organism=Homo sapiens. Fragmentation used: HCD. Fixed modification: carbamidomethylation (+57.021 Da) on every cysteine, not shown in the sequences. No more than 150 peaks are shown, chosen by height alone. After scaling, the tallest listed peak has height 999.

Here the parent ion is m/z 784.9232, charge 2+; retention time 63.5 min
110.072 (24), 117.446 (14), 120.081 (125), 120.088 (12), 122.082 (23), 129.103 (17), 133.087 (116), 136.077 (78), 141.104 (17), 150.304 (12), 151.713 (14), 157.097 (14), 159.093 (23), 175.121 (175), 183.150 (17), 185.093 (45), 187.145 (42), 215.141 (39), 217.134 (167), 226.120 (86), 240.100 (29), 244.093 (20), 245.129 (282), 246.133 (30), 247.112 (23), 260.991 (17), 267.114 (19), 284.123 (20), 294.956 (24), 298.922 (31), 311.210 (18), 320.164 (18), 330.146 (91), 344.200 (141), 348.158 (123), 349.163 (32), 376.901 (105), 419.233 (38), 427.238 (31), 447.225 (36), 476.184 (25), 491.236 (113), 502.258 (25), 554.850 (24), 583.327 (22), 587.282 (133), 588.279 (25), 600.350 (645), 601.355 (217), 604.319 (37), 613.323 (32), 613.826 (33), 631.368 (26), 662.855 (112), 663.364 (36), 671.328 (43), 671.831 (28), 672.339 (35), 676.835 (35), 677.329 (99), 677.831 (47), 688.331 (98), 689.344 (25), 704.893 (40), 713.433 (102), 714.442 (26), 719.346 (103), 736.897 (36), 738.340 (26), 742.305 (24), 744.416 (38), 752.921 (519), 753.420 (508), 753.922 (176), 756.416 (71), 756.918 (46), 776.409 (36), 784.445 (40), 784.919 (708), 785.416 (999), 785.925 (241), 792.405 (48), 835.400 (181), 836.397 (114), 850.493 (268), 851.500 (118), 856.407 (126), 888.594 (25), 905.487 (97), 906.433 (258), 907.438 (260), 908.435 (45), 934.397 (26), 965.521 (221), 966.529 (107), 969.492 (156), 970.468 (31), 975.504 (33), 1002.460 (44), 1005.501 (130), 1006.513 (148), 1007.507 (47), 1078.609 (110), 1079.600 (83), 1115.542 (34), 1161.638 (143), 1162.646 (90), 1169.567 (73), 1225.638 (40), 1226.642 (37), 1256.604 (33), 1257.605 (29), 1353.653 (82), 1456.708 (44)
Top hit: PFVM[+15.9949]IDHIPNTIR (prob. 0.99)
Mods: oxidation on M4
Molecular formula: C71H113N19O19S
Precursor error: +8.8 ppm
Observed mass: 1567.832 Da
Residues the ladder does not order: P1-F2, P9-I12
Peaks accounted for:
- 175.121: y1
- 600.350: y5
- 713.433: y6
- 850.493: y7
- 965.521: y8
- 1078.609: y9
- 1225.638: y10
- 613.323: y10 2+
- 662.855: y11 2+
- 245.129: b2
- 344.200: b3
- 491.236: b4
- 604.319: b5
- 719.346: b6
- 856.407: b7
- 969.492: b8
- 583.327: y5-NH3
- 1161.638: y10-CH4SO
- 427.238: b4-CH4SO
- 792.405: b7-CH4SO
- 905.487: b8-CH4SO
- 689.344: b12-NH3 2+
- 217.134: a2
- 752.921: precursor-CH4SO 2+
- 776.409: precursor-NH3 2+
- 784.919: precursor 2+
- 187.145: internal-TI-CO
- 215.141: internal-TI
- 247.112: internal-VM[+15.9949]
- 110.072: immonium H
- 120.081: immonium F
- 246.133: b2 M+1
- 601.355: y5 M+1
- 613.826: y10 2+ M+1
- 714.442: y6 M+1
- 753.420: precursor-CH4SO 2+ M+1
- 753.922: precursor-CH4SO 2+ M+2
- 785.416: precursor 2+ M+1
- 851.500: y7 M+1
- 966.529: y8 M+1
- 1162.646: y10-CH4SO M+1
- 1226.642: y10 M+1